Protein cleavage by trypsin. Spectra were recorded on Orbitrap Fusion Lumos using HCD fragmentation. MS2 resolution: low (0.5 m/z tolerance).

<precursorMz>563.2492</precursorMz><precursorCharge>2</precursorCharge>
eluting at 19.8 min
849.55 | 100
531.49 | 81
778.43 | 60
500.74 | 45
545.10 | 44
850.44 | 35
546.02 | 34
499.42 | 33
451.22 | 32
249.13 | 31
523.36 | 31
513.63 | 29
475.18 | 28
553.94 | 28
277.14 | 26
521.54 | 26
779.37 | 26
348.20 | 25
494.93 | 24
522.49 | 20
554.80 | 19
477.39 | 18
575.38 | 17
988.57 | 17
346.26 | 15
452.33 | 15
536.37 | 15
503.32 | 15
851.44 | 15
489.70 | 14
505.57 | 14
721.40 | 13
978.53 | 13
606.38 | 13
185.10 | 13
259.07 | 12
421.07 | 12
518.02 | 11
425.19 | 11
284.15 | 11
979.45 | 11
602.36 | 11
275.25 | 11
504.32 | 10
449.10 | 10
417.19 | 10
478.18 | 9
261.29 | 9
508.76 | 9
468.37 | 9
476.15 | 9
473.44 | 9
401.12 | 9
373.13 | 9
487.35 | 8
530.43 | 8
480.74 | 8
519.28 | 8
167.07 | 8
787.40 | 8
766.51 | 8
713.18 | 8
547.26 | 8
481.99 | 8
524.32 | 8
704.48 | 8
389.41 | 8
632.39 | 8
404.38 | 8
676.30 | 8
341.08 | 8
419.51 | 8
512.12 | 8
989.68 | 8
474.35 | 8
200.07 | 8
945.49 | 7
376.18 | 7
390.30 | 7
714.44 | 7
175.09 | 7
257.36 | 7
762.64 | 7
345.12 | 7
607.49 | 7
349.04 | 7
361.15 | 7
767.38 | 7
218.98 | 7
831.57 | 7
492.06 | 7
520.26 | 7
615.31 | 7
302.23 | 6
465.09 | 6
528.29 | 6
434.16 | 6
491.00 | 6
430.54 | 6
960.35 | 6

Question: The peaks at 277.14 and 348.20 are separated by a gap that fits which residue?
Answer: That is a gap of 71.06, so it matches alanine (A) (residue mass 71.04).

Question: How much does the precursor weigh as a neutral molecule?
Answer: 1124.484 Da. Working: subtract the proton mass 1.00728 from the m/z, then multiply by 2.

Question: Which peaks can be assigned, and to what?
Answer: {"249.13": "a_2", "259.07": "b_2-H2O", "275.25": "y_2", "277.14": "b_2", "346.26": "y_3", "348.20": "b_3", "477.39": "y_4", "520.26": "b_5", "606.38": "y_5", "721.40": "y_6", "778.43": "y_7", "779.37": "y_7 isotope", "849.55": "y_8", "850.44": "y_8 isotope", "978.53": "y_9"}

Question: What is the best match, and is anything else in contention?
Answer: M(ox)EAGDEMAKK
Confidence: secure

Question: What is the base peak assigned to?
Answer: The identity of the m/z 849.55 peak is y_8: the last 8 residues (AGDEMAKK), charge 1+.

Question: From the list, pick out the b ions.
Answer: b2, b3 and b5.

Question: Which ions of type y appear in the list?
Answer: y2, y3, y4, y5, y6, y7, y8 and y9.

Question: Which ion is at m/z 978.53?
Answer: m/z 978.53, ion y_9, the last 9 residues (EAGDEMAKK), charge 1+.